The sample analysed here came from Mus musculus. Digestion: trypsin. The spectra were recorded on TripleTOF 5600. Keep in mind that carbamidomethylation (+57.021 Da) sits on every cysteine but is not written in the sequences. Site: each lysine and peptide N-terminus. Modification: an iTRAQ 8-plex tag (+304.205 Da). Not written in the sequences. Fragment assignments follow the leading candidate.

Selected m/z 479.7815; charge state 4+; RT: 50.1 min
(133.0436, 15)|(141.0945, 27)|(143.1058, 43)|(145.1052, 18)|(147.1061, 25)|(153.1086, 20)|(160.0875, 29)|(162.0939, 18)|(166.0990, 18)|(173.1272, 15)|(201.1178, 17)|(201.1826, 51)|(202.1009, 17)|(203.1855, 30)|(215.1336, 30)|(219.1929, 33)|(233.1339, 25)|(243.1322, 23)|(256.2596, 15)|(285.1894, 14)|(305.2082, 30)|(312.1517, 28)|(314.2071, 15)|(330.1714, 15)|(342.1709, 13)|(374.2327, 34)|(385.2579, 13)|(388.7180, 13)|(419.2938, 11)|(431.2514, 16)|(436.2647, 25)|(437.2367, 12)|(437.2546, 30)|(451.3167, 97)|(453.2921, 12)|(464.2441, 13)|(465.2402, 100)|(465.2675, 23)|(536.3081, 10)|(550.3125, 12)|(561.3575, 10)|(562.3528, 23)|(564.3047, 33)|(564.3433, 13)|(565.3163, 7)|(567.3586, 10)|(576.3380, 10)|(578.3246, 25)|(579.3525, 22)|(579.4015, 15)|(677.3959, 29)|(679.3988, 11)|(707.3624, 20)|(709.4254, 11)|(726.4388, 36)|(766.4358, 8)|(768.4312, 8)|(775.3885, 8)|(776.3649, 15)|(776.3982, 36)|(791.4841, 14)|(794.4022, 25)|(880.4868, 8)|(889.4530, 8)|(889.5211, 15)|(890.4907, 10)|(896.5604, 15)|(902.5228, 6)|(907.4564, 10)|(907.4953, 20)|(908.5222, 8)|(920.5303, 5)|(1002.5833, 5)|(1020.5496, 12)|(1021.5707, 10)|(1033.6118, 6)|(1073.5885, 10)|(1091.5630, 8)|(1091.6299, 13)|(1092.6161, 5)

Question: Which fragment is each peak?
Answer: [(133.0436, "Imm-C(cam)"), (314.2071, "internal SLI"), (437.2546, "a1"), (451.3167, "y1"), (465.2402, "b1"), (562.3528, "y2-NH3"), (578.3246, "b2"), (707.3624, "b3"), (709.4254, "y3-NH3"), (726.4388, "y3"), (776.3982, "b4-H2O"), (794.4022, "b4"), (896.5604, "y5"), (907.4953, "b5"), (1073.5885, "b7-H2O")]

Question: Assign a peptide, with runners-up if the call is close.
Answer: CIESLIAVFQK - secure

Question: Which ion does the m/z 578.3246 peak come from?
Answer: m/z: 578.3246 | Ion: b2 | Description: the first 2 residues (CI), charge 1+

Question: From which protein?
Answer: Protein S100-A11 (S100a11, P50543), residues 8 to 18.

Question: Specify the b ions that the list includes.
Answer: b1, b2, b3, b4 and b5.

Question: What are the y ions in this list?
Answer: y1, y3 and y5.